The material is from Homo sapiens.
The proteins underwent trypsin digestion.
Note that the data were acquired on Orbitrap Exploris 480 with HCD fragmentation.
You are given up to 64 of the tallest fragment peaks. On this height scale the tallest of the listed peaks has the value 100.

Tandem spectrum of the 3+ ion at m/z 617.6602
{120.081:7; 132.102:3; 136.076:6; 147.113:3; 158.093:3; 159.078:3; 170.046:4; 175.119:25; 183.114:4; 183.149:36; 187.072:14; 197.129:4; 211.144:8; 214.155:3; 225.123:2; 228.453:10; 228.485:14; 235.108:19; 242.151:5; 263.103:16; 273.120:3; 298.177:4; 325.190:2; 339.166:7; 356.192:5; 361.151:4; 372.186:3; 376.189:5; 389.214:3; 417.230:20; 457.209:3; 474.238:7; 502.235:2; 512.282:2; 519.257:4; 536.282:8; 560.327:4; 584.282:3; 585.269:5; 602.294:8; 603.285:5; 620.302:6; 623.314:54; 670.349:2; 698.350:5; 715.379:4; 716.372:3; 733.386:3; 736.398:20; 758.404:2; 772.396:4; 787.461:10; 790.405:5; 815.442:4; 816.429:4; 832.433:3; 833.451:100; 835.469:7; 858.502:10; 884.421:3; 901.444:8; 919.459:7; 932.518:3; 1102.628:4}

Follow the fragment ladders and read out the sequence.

Precursor record: m/z 617.6602 | charge 3+ | neutral mass 1849.959 Da.

y ladder, read from the C-terminal end, beginning with water plus a proton (19.018):
y1 175.119: +156.101 = R
y3 389.214: +214.095 = tentatively D + V, order unknown
y4 536.282: +147.068 = F
y5 623.314: +87.032 = S
y6 736.398: +113.084 = L/I
y7 833.451: +97.053 = P
y8 932.518: +99.067 = V
Remainder from the last y ion to MH+: 918.45 = a gap that this step does not resolve

The b ions, taken from the N-terminus, build up from a proton (1.007):
b2 242.151: +241.144 = tentatively L/I + Q, order unknown
b3 356.192: +114.041 = N
b4 519.257: +163.065 = Y
b5 620.302: +101.045 = T
b6 733.386: +113.084 = L/I
b7 790.405: +57.019 = G
b8 919.459: +129.054 = E

Result: [241.144 Da]NYTLGEVPLSF[214.095 Da]R, incomplete where a mass is shown. Any L could be I.

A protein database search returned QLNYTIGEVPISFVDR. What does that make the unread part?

- QL: calculated 241.143, observed 241.144
- VD: calculated 214.095, observed 214.095
Total: 1849.957 Da calculated, 1849.959 Da from the precursor.

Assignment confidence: 0.99
Matched peaks:
833.451  y7
623.314  y5
183.149  int(PI-CO)
175.119  y1
417.230  y7^2
736.398  y6
235.108  int(SF)
187.072  int(GE)
211.144  int(PI)
536.282  y4
901.444  b8-H2O
602.294  b5-H2O
120.081  F immonium
339.166  b3-NH3
919.459  b8
136.076  Y immonium
620.302  b5
356.192  b3
603.285  b5-NH3
242.151  b2
790.405  b7
197.129  int(VP)
519.257  b4
815.442  y7-H2O
816.429  y7-NH3
772.396  b7-H2O
298.177  int(PIS)
715.379  b6-H2O
273.120  y2-NH3
214.155  a2
389.214  y3
733.386  b6
372.186  y3-NH3
932.518  y8
159.078  int(GE-CO)
158.093  y1-NH3
225.123  b2-NH3
502.235  b4-NH3